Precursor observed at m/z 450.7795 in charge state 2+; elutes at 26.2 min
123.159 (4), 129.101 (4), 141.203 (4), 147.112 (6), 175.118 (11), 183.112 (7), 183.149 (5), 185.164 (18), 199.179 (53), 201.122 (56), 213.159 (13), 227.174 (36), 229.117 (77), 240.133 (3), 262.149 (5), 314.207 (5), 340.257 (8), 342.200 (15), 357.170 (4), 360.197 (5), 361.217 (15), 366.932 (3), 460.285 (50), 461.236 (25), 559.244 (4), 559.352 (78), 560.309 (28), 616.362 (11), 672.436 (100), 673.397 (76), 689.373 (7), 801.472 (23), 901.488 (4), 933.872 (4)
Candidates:
1. VEIVVVSR - near certain, 99%
Modified residues: none; Precursor error: +0.5 ppm; Intensity explained: 60%; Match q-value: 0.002; Neutral mass: 899.544 Da; Order taken from the database: none
Peak labels: y1 = 175.118 | y2 = 262.149 | y3 = 361.217 | y4 = 460.285 | y5 = 559.352 | y6 = 672.436 | y7 = 801.472 | b2 = 229.117 | b3 = 342.200 | a2 = 201.122 | a3 = 314.207 | int(IV-CO) = 185.164 | int(IV) = 213.159

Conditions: Digestion enzyme: trypsin. The instrument was Orbitrap Exploris 480, and the fragmentation method was HCD.